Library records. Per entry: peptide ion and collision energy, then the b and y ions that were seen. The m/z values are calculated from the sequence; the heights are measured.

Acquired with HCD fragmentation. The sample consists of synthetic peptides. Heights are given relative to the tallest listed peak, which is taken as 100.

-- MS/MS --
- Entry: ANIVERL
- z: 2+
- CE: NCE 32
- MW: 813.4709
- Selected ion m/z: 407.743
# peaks
132.1019,6 <y1>
186.0873,53 <b2>
288.2030,15 <y2>
299.1714,4 <b3>
417.2456,59 <y3>
516.3140,100 <y4>
629.3981,53 <y5>
743.4410,6 <y6>

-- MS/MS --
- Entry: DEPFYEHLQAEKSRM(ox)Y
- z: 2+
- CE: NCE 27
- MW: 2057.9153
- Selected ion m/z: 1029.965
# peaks
245.0768,4 <b2>
342.1296,6 <b3>
485.2177,2 <y3>
489.1980,6 <b4>
572.2497,9 <y4>
639.8166,12 <y10++>
652.2613,7 <b5>
700.3447,9 <y5>
704.3379,7 <y11++>
781.3039,5 <b6>
785.8696,12 <y12++>
829.3873,6 <y6>
859.4037,2 <y13++>
865.9103,8 <b14++>
900.4244,12 <y7>
907.9302,100 <y14++>
918.3629,10 <b7>
939.4280,6 <b15++>
972.4515,37 <y15++>
1028.4829,18 <y8>
1031.4469,12 <b8>
1141.5670,13 <y9>
1159.5055,7 <b9>
1230.5426,4 <b10>
1278.6260,13 <y10>
1359.5852,6 <b11>
1407.6686,7 <y11>
1487.6802,3 <b12>
1717.8003,1 <y13>

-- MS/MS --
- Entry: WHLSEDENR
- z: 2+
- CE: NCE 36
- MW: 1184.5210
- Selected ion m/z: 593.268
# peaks
175.1190,13 <y1>
289.1619,26 <y2>
324.1455,85 <b2>
418.2045,29 <y3>
437.2296,16 <b3>
500.2281,27 <y8++>
533.2314,12 <y4>
662.2740,8 <y5>
749.3060,75 <y6>
862.3901,100 <y7>
999.4490,8 <y8>

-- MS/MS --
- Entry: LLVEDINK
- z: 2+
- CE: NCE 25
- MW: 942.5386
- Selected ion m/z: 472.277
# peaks
147.1128,2 <y1>
227.1754,52 <b2>
261.1557,7 <y2>
326.2438,4 <b3>
359.1925,7 <y6++>
374.2398,4 <y3>
415.7346,3 <y7++>
489.2667,8 <y4>
618.3093,25 <y5>
717.3777,100 <y6>
830.4618,14 <y7>

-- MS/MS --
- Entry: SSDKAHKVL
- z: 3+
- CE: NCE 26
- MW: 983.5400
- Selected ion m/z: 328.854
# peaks
132.1019,35 <y1>
175.0713,24 <b2>
231.1703,27 <y2>
348.2318,40 <y6++>
359.2653,20 <y3>
377.6957,24 <b7++>
405.7452,49 <y7++>
427.2299,17 <b8++>
449.2613,100 <y8++>
496.3242,19 <y4>
567.3613,19 <y5>
626.2892,10 <b6>
695.4563,6 <y6>

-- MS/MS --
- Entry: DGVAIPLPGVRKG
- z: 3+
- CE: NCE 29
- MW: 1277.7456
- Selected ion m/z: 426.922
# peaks
173.0557,7 <b2>
272.1241,9 <b3>
307.1927,56 <y6++>
343.1612,15 <b4>
363.7347,3 <y7++>
412.2610,60 <y8++>
456.2453,22 <b5>
459.3038,1 <y4>
468.8031,13 <y9++>
504.3217,7 <y10++>
516.3253,9 <y5>
553.2980,10 <b6>
553.8558,1 <y11++>
582.3666,1 <y12++>
613.3780,100 <y6>
726.4621,4 <y7>
823.5148,18 <y8>

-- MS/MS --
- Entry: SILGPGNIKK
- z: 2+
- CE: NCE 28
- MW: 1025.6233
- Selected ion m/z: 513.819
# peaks
147.1128,7 <y1>
201.1234,63 <b2>
275.2078,4 <y2>
314.2074,11 <b3>
328.7081,15 <y6++>
357.2189,8 <y7++>
371.2289,5 <b4>
388.2918,1 <y3>
413.7609,63 <y8++>
470.3029,4 <y9++>
502.3347,1 <y4>
559.3562,2 <y5>
656.4090,36 <y6>
713.4304,92 <y7>
752.4301,2 <b8>
826.5145,100 <y8>

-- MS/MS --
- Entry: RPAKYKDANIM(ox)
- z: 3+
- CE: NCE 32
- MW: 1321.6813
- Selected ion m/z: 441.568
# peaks
166.0532,100 <y1>
254.1611,4 <b2>
279.1373,7 <y2>
325.1983,7 <b3>
372.7294,11 <b6++>
430.2429,4 <b7++>
453.2932,17 <b4>
465.7614,11 <b8++>
522.7829,77 <b9++>
579.3250,48 <b10++>
616.3566,10 <b5>
744.4515,6 <b6>
859.4785,5 <b7>

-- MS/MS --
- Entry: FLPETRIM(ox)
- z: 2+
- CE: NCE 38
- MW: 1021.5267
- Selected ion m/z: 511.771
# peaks
166.0532,9 <y1>
261.1598,9 <b2>
279.1373,7 <y2>
381.6944,54 <y6++>
435.2384,4 <y3>
536.2861,83 <y4>
665.3287,100 <y5>
762.3815,86 <y6>

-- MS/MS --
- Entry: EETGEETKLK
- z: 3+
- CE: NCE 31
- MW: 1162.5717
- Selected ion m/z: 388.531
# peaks
147.1128,64 <y1>
245.1734,27 <y4++>
259.0925,11 <b2>
260.1969,37 <y2>
309.6947,7 <y5++>
374.2160,11 <y6++>
388.2918,28 <y3>
402.7267,100 <y7++>
417.1616,12 <b4>
453.2505,73 <y8++>
489.3395,55 <y4>
618.3821,75 <y5>
747.4247,27 <y6>
804.4462,44 <y7>

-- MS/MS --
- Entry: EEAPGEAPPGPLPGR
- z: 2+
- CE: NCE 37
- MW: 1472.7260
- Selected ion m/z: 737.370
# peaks
175.1190,4 <y1>
259.0925,12 <b2>
329.1932,18 <y3>
330.1296,3 <b3>
347.2057,10 <y7++>
395.7321,47 <y8++>
484.2038,2 <b5>
539.3300,6 <y5>
572.8091,4 <y12++>
596.3515,11 <y6>
613.2464,1 <b6>
684.2835,2 <b7>
693.4042,33 <y7>
790.4570,100 <y8>
861.4941,31 <y9>
990.5367,6 <y10>
1047.5582,15 <y11>
1144.6110,28 <y12>
1215.6481,3 <y13>

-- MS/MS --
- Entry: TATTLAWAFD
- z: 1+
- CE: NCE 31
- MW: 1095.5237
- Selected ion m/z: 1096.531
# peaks
173.0921,33 <b2>
274.1397,39 <b3>
281.1132,100 <y2>
375.1874,20 <b4>
488.2715,48 <b5>
538.2296,28 <y4>
559.3086,91 <b6>
745.3879,65 <b7>
816.4250,89 <b8>

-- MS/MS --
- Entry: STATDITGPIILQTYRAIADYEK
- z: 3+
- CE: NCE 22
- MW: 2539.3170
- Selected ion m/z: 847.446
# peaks
476.1987,8 <b5>
589.2828,15 <b6>
690.3304,15 <b7>
809.4039,15 <y7>
897.4935,15 <y15++>
926.0042,54 <y16++>
976.5280,100 <y17++>
1033.0701,31 <y18++>
1090.5835,31 <y19++>
1141.1073,23 <y20++>
1176.6259,15 <y21++>

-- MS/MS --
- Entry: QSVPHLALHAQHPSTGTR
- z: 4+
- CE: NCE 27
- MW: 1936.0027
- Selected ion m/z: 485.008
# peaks
175.1190,2 <y1>
216.0979,3 <b2>
309.6639,100 <y6++>
315.1663,2 <b3>
333.1881,2 <y3>
364.5162,6 <y10+++>
378.1934,8 <y7++>
402.2109,3 <y11+++>
425.8899,10 <y12+++>
434.2358,19 <y4>
463.5846,10 <y13+++>
477.7412,14 <y9++>
509.2709,21 <y14+++>
521.2678,25 <y5>
535.6146,7 <b15+++>
541.6218,83 <y15+++>
546.2707,20 <y10++>
574.6447,7 <y16+++>
602.8127,13 <y11++>
603.6553,6 <y17+++>
618.3206,43 <y6>
638.3312,45 <y12++>
660.3520,2 <b12++>
694.8733,23 <y13++>
755.3795,8 <y7>
811.9291,2 <y15++>
883.4380,3 <y8>
954.4752,2 <y9>